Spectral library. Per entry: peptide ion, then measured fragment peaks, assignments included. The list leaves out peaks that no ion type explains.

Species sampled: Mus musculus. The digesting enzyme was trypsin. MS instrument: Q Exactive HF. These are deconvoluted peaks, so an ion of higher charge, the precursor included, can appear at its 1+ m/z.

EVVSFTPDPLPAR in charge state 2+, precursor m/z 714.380
169.10 23 internal PA
175.12 45 y_1
187.11 35 internal VS
201.12 343 a_2
211.11 66 b_2-H2O
229.12 365 b_2
310.18 58 b_3-H2O
326.18 27 y_3-NH3
328.19 60 b_3
336.16 25 internal SFT
343.21 80 y_3
397.21 53 b_4-H2O
544.28 23 b_5-H2O
553.35 999 y_5
765.43 537 y_7
866.47 258 y_8
1013.55 188 y_9
1100.57 426 y_10
1199.64 149 y_11
Assignment confidence: almost certain

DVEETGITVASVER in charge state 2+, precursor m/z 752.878
175.12 223 y_1
187.11 789 a_2
215.10 671 b_2
241.08 101 internal EE-H2O
259.09 180 internal EE
344.15 116 b_3
357.21 713 internal VASV
561.30 161 y_5
761.41 999 y_7
931.52 967 y_9
1032.57 842 y_10
Assignment confidence: almost certain

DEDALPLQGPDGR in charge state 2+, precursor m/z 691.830
159.08 11 internal DA-CO
175.12 22 y_1
187.07 13 internal DA
217.08 62 a_2
232.14 77 y_2
245.08 90 b_2
300.16 10 internal DAL
339.20 13 internal PLQ
342.09 14 b_3-H2O
360.10 269 b_3
403.15 11 a_4
431.14 187 b_4
501.24 77 y_5
516.23 24 a_5
544.23 35 b_5
629.30 31 y_6
742.39 10 y_7
822.41 20 y_8-NH3
839.44 999 y_8
952.52 57 y_9
Assignment confidence: almost certain